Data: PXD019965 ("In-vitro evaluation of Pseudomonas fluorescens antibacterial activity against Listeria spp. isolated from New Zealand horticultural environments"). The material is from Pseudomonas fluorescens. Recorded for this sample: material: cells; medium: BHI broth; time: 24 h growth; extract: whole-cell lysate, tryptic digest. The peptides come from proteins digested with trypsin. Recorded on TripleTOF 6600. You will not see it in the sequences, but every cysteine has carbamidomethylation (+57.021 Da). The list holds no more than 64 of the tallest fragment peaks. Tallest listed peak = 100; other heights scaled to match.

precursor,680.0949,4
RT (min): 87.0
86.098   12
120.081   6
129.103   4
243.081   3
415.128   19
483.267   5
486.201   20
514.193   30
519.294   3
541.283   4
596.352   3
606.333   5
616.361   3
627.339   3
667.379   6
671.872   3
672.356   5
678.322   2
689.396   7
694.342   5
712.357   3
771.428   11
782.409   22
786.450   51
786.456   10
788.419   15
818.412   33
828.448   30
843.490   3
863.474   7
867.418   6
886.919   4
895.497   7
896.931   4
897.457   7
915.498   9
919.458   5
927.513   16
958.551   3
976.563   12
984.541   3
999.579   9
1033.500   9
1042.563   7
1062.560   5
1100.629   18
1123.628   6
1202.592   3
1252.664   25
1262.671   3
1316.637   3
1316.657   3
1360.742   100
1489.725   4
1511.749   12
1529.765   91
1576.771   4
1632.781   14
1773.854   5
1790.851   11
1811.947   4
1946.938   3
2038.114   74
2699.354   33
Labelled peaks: y4 (483.267), y5 +L (596.352), y6 +A (667.379), y7 +D (782.409), y8 +I (895.497), y9 +F (1042.563), y10 +C (1202.592), y11 +N (1316.637), y12++ +A (694.342), y15 +GST (1632.781), y16++ +T (867.418), y17 +G (1790.851), y19 +GV (1946.938), b6 (672.356), b7 +V (771.428), b8 +G (828.448), b9 +V (927.513), b10 +G (984.541), y1-H2O (129.103), y17-H2O++ (886.919), immonium L/I (86.098), immonium F (120.081)
Top hit: LDDKSIVGVGTGSTANCFIDALAQHK (confidence 0.99)
Mods: only the fixed ones; Precursor mass error: +0.5 ppm; Intensity explained: 22%; Cleavages seen: 15 of 25; Neutral mass: 2716.350 Da; Order taken from the database: L1-I6, G12-T14, A23-K26
Apparently also in the isolation window: LLQQGHVSIFEPGLAAMVK (3+), giving y5 (519.294), y7 (689.396), y8 (786.456), b8 (863.474), y9 (915.498), b9 (976.563), y10 (1062.560), b10 (1123.628), b11 (1252.664), y17 (1811.947)